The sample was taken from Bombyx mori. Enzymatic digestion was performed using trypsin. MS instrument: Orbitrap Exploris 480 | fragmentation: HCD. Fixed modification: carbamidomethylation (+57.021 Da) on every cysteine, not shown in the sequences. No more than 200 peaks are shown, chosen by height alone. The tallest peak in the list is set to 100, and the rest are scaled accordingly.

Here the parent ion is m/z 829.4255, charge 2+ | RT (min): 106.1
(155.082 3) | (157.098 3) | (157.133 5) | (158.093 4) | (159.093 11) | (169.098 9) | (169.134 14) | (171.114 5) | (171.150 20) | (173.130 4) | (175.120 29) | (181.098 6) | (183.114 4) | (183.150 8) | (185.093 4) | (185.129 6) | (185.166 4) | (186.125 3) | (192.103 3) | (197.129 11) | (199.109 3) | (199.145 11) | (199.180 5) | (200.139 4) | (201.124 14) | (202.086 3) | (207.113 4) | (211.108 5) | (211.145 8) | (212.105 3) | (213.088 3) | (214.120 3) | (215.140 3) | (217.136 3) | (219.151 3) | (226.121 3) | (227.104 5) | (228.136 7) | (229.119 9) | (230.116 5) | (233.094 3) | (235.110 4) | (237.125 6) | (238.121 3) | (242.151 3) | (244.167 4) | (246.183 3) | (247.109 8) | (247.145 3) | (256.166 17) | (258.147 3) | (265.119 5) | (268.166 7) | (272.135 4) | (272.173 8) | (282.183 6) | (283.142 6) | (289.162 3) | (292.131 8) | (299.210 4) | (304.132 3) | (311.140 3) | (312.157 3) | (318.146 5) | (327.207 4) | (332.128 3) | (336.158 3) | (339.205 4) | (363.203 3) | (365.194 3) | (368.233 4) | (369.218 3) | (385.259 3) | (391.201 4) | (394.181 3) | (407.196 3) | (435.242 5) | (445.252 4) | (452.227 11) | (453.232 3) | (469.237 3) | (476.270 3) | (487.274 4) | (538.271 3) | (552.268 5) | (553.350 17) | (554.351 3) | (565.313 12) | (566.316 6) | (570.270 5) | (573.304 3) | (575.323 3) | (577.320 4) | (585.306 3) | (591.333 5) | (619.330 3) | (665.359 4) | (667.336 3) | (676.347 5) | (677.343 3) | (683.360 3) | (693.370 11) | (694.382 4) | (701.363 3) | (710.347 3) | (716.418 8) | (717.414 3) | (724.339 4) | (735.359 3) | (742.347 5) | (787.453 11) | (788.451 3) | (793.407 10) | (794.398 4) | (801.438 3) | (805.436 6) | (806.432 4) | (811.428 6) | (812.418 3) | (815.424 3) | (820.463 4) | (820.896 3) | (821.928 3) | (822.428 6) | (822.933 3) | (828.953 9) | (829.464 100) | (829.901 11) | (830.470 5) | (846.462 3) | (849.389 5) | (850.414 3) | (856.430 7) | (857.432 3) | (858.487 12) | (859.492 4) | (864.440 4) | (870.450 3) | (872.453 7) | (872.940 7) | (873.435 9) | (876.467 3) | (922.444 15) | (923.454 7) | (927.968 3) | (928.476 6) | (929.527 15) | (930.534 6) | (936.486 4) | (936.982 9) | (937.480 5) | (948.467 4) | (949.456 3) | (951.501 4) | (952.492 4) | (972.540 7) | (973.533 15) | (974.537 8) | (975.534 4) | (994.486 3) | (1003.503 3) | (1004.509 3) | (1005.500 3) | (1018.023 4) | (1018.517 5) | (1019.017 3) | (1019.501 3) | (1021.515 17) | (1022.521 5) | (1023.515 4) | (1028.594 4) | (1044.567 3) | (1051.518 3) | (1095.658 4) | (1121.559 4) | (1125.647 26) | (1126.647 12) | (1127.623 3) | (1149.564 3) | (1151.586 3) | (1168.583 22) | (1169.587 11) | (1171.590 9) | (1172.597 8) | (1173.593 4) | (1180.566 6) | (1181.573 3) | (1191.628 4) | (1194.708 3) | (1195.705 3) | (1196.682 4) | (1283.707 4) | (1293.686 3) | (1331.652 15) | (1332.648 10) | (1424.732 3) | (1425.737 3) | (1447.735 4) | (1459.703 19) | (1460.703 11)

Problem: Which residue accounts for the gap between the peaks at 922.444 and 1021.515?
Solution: They sit 99.071 apart, and that matches valine (V) (residue mass 99.068).

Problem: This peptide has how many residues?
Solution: Residues: 14.

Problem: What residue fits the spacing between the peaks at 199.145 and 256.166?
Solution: For a gap of 57.021, the match is glycine (G), with residue mass 57.021.

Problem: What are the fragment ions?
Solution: y1 175.120, y2 272.173, y3 435.242, y5 591.333, y6 793.407, y7 922.444, y8 1021.515, y9 1168.583, y10 1331.652, y12 1459.703, b2 199.145, b3 256.166, b4 327.207, y1-NH3 158.093, y8-H2O 1003.503, b6-H2O 619.330, a2 171.150, a4 299.210, VGA internal 228.136, GAY internal 292.131, VGAY internal 391.201, Imm-W 159.093, y7 iso1 923.454, y8-H2O iso1 1004.509, y8 iso1 1022.521, y9 iso1 1169.587, y10 iso1 1332.648, y12 iso1 1460.703

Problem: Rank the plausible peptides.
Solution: VVGAYFVEW[Oxidation]GVYPR (prob. 0.90)

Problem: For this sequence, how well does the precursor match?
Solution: Error +3.9 ppm vs. calculated m/z 829.4223.

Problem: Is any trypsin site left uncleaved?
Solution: There are none.